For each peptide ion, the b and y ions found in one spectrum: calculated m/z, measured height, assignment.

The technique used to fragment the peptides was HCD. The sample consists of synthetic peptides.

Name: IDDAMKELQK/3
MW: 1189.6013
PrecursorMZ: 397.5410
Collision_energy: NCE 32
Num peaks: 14
147.113 100 y1
229.118 17 b2
259.153 7 y4^2
275.171 25 y2
388.255 33 y3
388.720 14 y6^2
424.239 42 y7^2
481.752 30 y8^2
517.298 48 y4
539.266 52 y9^2
645.393 65 y5
776.433 37 y6
803.360 18 b7
847.471 21 y7

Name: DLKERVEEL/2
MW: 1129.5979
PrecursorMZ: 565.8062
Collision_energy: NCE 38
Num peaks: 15
132.102 32 y1
229.118 10 b2
321.682 6 b5^2
357.213 6 b3
435.738 4 b7^2
451.751 26 y7^2
486.256 10 b4
500.259 10 b8^2
508.293 7 y8^2
642.357 30 b5
645.357 20 y5
774.399 95 y6
870.468 16 b7
902.494 100 y7
999.511 10 b8

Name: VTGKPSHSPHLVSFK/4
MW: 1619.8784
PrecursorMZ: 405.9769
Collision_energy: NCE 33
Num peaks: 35
147.113 61 y1
201.123 20 b2
242.150 2 b5^2
294.181 38 y2
365.716 28 y6^2
380.205 3 y10^3
381.213 78 y3
397.711 2 b8^2
412.556 20 y11^3
414.242 26 y7^2
443.242 4 b13^3
446.238 1 b9^2
455.254 8 y12^3
457.758 9 y8^2
474.261 6 y13^3
480.282 49 y4
492.265 4 b14^3
507.944 24 y14^3
514.767 11 b10^2
526.288 43 y9^2
569.804 32 y10^2
571.309 9 b11^2
593.366 42 y5
618.330 100 y11^2
664.359 2 b13^2
682.378 6 y12^2
707.383 1 b7
710.888 4 y13^2
730.425 24 y6
794.416 2 b8
827.477 76 y7
914.509 37 y8
1051.568 7 y9
1138.600 5 y10
1235.653 1 y11

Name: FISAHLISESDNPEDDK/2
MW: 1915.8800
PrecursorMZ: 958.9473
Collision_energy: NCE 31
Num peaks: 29
147.113 20 y1
261.160 19 b2
262.140 44 y2
348.192 10 b3
377.167 32 y3
506.209 7 y4
556.288 70 b5
603.262 100 y5
669.372 83 b6
717.305 38 y6
749.836 34 y13^2
782.456 39 b7
785.355 7 y14^2
828.871 22 y15^2
832.332 8 y7
869.488 8 b8
885.413 5 y16^2
919.364 25 y8
998.531 8 b9
1048.406 17 y9
1085.563 4 b10
1135.439 91 y10
1200.589 22 b11
1248.523 88 y11
1314.632 29 b12
1361.607 52 y12
1498.666 25 y13
1655.755 8 b15
1656.735 11 y15

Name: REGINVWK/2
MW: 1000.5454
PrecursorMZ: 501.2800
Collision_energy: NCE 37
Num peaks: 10
147.113 30 y1
285.653 2 b5^2
286.151 5 b2
333.192 23 y2
343.172 7 b3
432.261 2 y3
456.257 17 b4
570.299 100 b5
669.368 66 b6
855.447 14 b7

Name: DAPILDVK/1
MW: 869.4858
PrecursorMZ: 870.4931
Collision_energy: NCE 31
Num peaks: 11
147.113 22 y1
246.181 56 y2
284.124 96 b3
361.208 48 y3
397.208 84 b4
474.292 85 y4
510.292 46 b5
625.319 43 b6
684.429 100 y6
724.388 26 b7
755.466 40 y7

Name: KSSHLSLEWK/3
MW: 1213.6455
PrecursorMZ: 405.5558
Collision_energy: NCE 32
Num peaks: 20
147.113 46 y1
220.616 7 b4^2
277.158 3 b5^2
320.674 6 b6^2
333.192 100 y2
440.225 54 b4
441.738 1 b8^2
456.751 25 y7^2
462.235 18 y3
500.267 7 y8^2
534.777 5 b9^2
543.783 15 y9^2
553.309 4 b5
575.319 17 y4
640.341 5 b6
662.351 56 y5
753.425 3 b7
775.435 20 y6
882.468 4 b8
912.494 4 y7

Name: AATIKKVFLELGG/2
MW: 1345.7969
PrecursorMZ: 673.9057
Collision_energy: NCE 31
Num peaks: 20
133.061 41 y2
143.081 76 b2
244.129 100 b3
246.145 100 y3
357.213 24 b4
375.187 18 y4
485.308 12 b5
551.337 59 b10^2
602.869 47 y11^2
607.879 100 b11^2
613.403 18 b6
636.390 24 b12^2
638.387 24 y12^2
712.472 41 b7
859.540 53 b8
862.503 41 y8
972.624 53 b9
990.598 41 y9
1101.667 59 b10
1103.682 12 y10

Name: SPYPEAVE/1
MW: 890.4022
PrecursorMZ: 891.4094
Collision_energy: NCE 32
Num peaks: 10
148.060 8 y1
185.092 25 b2
247.129 9 y2
348.155 26 b3
445.208 8 b4
544.261 100 y5
574.251 13 b5
645.288 27 b6
707.325 13 y6
744.356 9 b7